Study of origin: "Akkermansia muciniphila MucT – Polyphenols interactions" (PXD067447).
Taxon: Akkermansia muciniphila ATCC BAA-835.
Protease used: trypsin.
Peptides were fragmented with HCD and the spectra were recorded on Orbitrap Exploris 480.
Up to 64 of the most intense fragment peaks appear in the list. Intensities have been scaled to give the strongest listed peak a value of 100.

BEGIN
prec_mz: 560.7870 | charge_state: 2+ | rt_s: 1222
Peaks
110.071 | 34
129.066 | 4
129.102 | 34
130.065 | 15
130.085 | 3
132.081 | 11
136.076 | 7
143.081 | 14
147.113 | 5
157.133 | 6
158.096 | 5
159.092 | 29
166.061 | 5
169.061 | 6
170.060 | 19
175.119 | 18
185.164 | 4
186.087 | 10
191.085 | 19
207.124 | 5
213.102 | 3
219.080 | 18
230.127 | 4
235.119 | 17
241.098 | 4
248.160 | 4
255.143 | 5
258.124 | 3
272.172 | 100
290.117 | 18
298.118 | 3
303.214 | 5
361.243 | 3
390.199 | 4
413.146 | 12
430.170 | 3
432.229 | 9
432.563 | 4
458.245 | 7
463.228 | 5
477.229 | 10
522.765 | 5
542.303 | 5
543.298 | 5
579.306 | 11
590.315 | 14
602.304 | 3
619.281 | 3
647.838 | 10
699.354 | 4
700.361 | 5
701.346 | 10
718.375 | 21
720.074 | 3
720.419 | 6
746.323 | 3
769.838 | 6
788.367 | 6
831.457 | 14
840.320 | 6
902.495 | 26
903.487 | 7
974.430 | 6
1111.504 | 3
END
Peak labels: 129.102 -> y1-H2O, 130.085 -> y1-NH3, 147.113 -> y1, 191.085 -> a2, 219.080 -> b2, 290.117 -> b3, 390.199 -> y4, 477.229 -> y5, 590.315 -> y6, 700.361 -> y7-H2O, 701.346 -> y7-NH3, 718.375 -> y7, 831.457 -> y8, 902.495 -> y9
Call: SMAIQLSGGEK
Probability: 0.99
Modified residues: none; Precursor error: +0.0 ppm; Intensity explained: 30%; Backbone bonds with an ion: 7 of 10; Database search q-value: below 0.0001; Neutral mass: 1119.559 Da; Order not shown by the fragments: S1-M2, G8-E10